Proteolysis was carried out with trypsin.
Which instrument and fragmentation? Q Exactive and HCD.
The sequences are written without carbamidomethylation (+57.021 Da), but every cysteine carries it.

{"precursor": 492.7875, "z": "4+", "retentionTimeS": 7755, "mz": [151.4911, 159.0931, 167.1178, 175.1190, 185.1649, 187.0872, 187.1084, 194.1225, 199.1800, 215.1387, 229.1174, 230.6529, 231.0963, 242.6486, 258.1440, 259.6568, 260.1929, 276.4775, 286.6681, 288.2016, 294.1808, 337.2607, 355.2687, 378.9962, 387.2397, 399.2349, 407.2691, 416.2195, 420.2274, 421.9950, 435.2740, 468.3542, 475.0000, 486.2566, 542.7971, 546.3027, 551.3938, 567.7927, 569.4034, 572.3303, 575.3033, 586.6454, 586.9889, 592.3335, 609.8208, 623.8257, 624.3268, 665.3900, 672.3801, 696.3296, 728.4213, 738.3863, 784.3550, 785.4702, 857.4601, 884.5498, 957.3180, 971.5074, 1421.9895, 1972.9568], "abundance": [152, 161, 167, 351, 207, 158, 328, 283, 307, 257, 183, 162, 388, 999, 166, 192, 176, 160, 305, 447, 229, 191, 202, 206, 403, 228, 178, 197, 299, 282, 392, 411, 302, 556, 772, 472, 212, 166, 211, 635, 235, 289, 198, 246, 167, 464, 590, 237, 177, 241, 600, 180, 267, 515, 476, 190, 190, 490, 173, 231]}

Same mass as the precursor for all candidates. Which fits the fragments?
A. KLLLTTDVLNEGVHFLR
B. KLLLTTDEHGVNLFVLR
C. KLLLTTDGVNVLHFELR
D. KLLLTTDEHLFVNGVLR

Candidate A. Count the b and y ions that match: 16 for A, 7 for B, 7 for C and 7 for D.

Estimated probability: 0.99
Annotated peaks:
* 175.1190 = y1
* 215.1387 = int. LT
* 286.6681 = y4^2
* 288.2016 = y2
* 337.2607 = b3-H2O
* 355.2687 = b3
* 420.2274 = y7-H2O^2
* 435.2740 = y3
* 468.3542 = b4
* 486.2566 = y8^2
* 542.7971 = y9^2
* 551.3938 = b5-H2O
* 569.4034 = b5
* 572.3303 = y4
* 592.3335 = y10^2
* 728.4213 = y6
* 785.4702 = b7
* 857.4601 = y7
* 884.5498 = b8
* 971.5074 = y8